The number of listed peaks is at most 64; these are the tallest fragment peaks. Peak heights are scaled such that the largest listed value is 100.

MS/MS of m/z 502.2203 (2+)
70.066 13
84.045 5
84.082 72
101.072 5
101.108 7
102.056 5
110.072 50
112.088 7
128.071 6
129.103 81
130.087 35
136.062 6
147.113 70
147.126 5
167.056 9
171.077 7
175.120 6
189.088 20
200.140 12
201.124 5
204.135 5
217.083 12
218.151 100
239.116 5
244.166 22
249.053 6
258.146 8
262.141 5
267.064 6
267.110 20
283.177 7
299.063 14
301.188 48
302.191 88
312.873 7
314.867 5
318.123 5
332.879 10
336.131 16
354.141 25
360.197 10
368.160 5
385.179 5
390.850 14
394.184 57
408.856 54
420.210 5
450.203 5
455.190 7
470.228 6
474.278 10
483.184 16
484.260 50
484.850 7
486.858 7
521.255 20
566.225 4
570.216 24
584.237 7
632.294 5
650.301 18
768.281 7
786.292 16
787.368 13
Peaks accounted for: 84.045 [imm(E-H2O)], 84.082 [imm(K-NH3)], 101.108 [imm(K)], 102.056 [imm(E)], 110.072 [imm(H)], 129.103 [y1-H2O], 130.087 [y1-NH3], 147.113 [y1], 189.088 [a2], 200.140 [y2-H2O], 201.124 [y2-NH3], 217.083 [b2], 218.151 [y2], 239.116 [int(EH-CO)], 267.110 [int(EH)], 336.131 [b6^2], 354.141 [b3], 368.160 [int(HET)], 385.179 [y7-H2O^2], 394.184 [y7^2], 420.210 [y4], 455.190 [a4], 483.184 [b4], 521.255 [y5], 566.225 [b5-H2O], 584.237 [b5], 632.294 [y6-H2O], 650.301 [y6], 768.281 [b7-H2O], 786.292 [b7], 787.368 [y7]
Possible sequences:
1. SEHETSDAK (confidence 0.99)
Modifications: none
Molecular formula: C39H62N12O19
Calculated mass: 1002.4254 Da
Mass error: +0.6 ppm
Intensity explained: 60%
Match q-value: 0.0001
Protein: Ubiquitin carboxyl-terminal hydrolase 8 (USP8, P40818)
Residues: 557-565
Species: Homo sapiens
Order taken from the database: S1-E2

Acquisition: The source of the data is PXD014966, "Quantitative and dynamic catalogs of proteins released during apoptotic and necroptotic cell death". The origin of the sample is Homo sapiens. Sample details: time: 7 h; method: label-free. Protein digestion was performed with trypsin. Peptides were fragmented with HCD.